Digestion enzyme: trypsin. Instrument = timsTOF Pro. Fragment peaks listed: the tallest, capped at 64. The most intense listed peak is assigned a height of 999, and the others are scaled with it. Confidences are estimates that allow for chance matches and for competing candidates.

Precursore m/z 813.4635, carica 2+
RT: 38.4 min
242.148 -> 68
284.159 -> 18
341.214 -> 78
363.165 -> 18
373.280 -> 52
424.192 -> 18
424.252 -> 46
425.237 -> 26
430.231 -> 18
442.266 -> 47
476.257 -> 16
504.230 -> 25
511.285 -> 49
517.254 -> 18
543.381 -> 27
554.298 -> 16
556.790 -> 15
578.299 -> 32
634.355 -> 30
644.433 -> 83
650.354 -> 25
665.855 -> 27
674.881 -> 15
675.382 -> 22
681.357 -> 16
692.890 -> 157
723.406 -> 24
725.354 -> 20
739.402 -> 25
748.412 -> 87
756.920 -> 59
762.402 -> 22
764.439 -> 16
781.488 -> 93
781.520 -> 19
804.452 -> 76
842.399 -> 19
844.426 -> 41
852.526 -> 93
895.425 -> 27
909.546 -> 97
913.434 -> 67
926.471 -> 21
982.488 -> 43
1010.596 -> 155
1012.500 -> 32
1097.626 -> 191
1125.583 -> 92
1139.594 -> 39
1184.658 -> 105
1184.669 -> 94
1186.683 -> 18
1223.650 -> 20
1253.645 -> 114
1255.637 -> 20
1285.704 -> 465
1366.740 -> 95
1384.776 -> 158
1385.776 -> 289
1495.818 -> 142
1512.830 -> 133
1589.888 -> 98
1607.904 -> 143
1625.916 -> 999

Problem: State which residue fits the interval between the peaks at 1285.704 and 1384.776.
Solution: The spacing comes out at 99.072. That corresponds to valine (V), residue mass 99.068.

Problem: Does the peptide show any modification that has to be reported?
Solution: No, there is none to report.

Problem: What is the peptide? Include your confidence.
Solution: LQVTSSTGAHTAVLIK
Est. probability: 0.99

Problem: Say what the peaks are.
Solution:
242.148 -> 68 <b2>
284.159 -> 18 <none>
341.214 -> 78 <b3>
363.165 -> 18 <none>
373.280 -> 52 <y3>
424.192 -> 18 <none>
424.252 -> 46 <b4-H2O>
425.237 -> 26 <b4-NH3>
430.231 -> 18 <none>
442.266 -> 47 <b4>
476.257 -> 16 <none>
504.230 -> 25 <none>
511.285 -> 49 <b5-H2O>
517.254 -> 18 <none>
543.381 -> 27 <y5>
554.298 -> 16 <none>
556.790 -> 15 <none>
578.299 -> 32 <none>
634.355 -> 30 <y13-H2O^2+>
644.433 -> 83 <y6>
650.354 -> 25 <none>
665.855 -> 27 <none>
674.881 -> 15 <none>
675.382 -> 22 <none>
681.357 -> 16 <none>
692.890 -> 157 <y14^2+>
723.406 -> 24 <none>
725.354 -> 20 <none>
739.402 -> 25 <none>
748.412 -> 87 <y15-NH3^2+>
756.920 -> 59 <y15^2+>
762.402 -> 22 <none>
764.439 -> 16 <none>
781.488 -> 93 <y7>
781.520 -> 19 <none>
804.452 -> 76 <precursor-H2O^2+>
842.399 -> 19 <none>
844.426 -> 41 <none>
852.526 -> 93 <y8>
895.425 -> 27 <none>
909.546 -> 97 <y9>
913.434 -> 67 <none>
926.471 -> 21 <none>
982.488 -> 43 <b10>
1010.596 -> 155 <y10>
1012.500 -> 32 <none>
1097.626 -> 191 <y11>
1125.583 -> 92 <none>
1139.594 -> 39 <none>
1184.658 -> 105 <y12>
1184.669 -> 94 <none>
1186.683 -> 18 <none>
1223.650 -> 20 <none>
1253.645 -> 114 <b13>
1255.637 -> 20 <none>
1285.704 -> 465 <y13>
1366.740 -> 95 <b14>
1384.776 -> 158 <y14>
1385.776 -> 289 <none>
1495.818 -> 142 <y15-NH3>
1512.830 -> 133 <y15>
1589.888 -> 98 <none>
1607.904 -> 143 <none>
1625.916 -> 999 <precursor>

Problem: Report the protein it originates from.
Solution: Very low-density lipoprotein receptor-like (lrp13, A0A8C9ZWA4, Sander lucioperca), residues 953 to 968.